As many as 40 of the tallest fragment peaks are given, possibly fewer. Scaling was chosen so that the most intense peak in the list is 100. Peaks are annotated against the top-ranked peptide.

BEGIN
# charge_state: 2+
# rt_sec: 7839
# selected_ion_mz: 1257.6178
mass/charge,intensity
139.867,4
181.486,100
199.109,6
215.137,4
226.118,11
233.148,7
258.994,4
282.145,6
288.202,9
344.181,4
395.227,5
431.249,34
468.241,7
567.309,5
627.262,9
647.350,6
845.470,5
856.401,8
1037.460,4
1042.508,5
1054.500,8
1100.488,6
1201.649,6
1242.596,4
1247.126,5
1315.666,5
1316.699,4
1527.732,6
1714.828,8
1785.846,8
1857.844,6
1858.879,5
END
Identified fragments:
mz,ion
431.249,y4+
627.262,int(PDADLD)
856.401,y8-H2O+
233.148,y2+
1100.488,b10+
1527.732,b14+
1315.666,y12+
215.137,y2-H2O+
Best match: MIQTPDADLDVTNIIQADEPTTL - 60%
Neutral mass: 2513.221 Da

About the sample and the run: Taxonomy: Homo sapiens. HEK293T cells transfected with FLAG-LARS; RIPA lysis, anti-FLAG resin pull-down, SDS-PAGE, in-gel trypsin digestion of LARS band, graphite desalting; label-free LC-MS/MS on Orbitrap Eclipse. Conditions of this sample: strain: HEK293T; material: cells; genotype: overexpression of FLAG-tagged LARS; extract: anti-FLAG affinity purification, in-gel digest of LARS band. The proteins had been digested by trypsin. Instrument used: Orbitrap Eclipse.